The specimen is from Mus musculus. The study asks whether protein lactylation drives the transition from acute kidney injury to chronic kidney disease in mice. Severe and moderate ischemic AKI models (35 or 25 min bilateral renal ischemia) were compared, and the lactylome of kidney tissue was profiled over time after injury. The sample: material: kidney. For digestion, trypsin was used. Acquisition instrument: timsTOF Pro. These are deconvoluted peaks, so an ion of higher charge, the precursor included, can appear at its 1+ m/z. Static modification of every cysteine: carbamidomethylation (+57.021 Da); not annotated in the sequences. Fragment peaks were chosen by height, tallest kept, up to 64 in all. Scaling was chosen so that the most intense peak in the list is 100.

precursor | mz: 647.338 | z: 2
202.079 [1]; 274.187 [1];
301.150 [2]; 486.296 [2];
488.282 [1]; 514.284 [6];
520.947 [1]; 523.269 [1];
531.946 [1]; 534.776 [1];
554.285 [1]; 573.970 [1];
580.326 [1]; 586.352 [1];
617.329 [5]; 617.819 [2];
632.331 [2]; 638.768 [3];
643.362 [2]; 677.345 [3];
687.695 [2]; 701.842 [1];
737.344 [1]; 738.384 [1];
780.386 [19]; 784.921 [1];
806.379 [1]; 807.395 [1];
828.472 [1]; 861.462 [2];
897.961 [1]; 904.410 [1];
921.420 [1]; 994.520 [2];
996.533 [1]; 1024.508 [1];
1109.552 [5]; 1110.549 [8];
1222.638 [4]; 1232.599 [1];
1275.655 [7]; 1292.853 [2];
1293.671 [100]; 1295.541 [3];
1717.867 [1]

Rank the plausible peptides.
ALDK(+86.04)YEDVVR
Confidence: 0.90

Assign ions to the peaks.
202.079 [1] [none]; 274.187 [1] [y2];
301.150 [2] [none]; 486.296 [2] [none];
488.282 [1] [y4]; 514.284 [6] [b4];
520.947 [1] [none]; 523.269 [1] [none];
531.946 [1] [none]; 534.776 [1] [none];
554.285 [1] [none]; 573.970 [1] [none];
580.326 [1] [none]; 586.352 [1] [none];
617.329 [5] [y5]; 617.819 [2] [none];
632.331 [2] [none]; 638.768 [3] [none];
643.362 [2] [none]; 677.345 [3] [b5];
687.695 [2] [none]; 701.842 [1] [none];
737.344 [1] [none]; 738.384 [1] [none];
780.386 [19] [y6]; 784.921 [1] [none];
806.379 [1] [b6]; 807.395 [1] [none];
828.472 [1] [none]; 861.462 [2] [none];
897.961 [1] [none]; 904.410 [1] [b7-NH3];
921.420 [1] [b7]; 994.520 [2] [y7];
996.533 [1] [none]; 1024.508 [1] [none];
1109.552 [5] [y8]; 1110.549 [8] [none];
1222.638 [4] [y9]; 1232.599 [1] [none];
1275.655 [7] [none]; 1292.853 [2] [none];
1293.671 [100] [precursor]; 1295.541 [3] [none];
1717.867 [1] [none]

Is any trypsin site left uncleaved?
No missed sites.